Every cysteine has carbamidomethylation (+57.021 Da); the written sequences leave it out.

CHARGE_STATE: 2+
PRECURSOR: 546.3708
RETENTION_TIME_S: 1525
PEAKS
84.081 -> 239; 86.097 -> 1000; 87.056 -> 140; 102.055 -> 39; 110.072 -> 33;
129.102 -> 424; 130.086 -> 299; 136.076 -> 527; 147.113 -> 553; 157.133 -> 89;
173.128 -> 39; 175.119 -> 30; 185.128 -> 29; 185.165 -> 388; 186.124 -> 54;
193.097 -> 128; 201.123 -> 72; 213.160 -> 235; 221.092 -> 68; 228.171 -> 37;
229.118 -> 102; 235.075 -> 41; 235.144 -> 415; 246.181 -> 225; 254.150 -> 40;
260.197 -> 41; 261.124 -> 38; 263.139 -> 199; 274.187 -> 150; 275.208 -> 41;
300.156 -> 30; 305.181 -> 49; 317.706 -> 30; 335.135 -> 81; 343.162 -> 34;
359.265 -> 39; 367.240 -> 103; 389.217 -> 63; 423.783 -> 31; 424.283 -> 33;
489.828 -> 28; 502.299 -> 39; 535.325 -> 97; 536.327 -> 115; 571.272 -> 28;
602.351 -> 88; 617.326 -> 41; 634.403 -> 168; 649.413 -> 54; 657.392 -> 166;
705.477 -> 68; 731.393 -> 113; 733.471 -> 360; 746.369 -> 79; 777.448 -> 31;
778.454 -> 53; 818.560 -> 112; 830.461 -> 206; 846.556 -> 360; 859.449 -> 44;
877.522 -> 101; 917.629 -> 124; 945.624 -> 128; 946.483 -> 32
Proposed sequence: IPRPAVVLVK (confidence 0.99)
Formula: C52H94N14O11 | Calculated monoisotopic mass: 1090.7226 Da | Mass error: +4.0 ppm | Explained intensity: 48% | Bonds covered: 5 of 9 | Observed mass: 1090.727 Da
Assignments: 86.097 immonium L/I | 147.113 y1 | 129.102 y1-18 | 846.556 b8 | 733.471 b7 | 130.086 y1-17 | 84.081 immonium K-17 | 246.181 y2 | 634.403 b6 | 945.624 b9 | 917.629 a9 | 818.560 a8 | 705.477 a7 | 359.265 y3 | 228.171 y2-18 | 424.283 b8(2+)+i | 423.783 b8(2+) | 317.706 b6(2+) | 489.828 y9(2+)

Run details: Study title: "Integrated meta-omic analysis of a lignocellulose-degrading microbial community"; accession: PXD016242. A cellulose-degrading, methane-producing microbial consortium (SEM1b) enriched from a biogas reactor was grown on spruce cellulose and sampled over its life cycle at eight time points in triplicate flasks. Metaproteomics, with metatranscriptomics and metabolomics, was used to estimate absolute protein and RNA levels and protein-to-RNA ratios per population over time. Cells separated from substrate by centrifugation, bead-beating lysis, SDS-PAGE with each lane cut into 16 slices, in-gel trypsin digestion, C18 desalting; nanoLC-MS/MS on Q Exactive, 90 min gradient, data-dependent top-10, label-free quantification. Peptides were generated by digestion with trypsin. These are HCD spectra acquired on Q Exactive.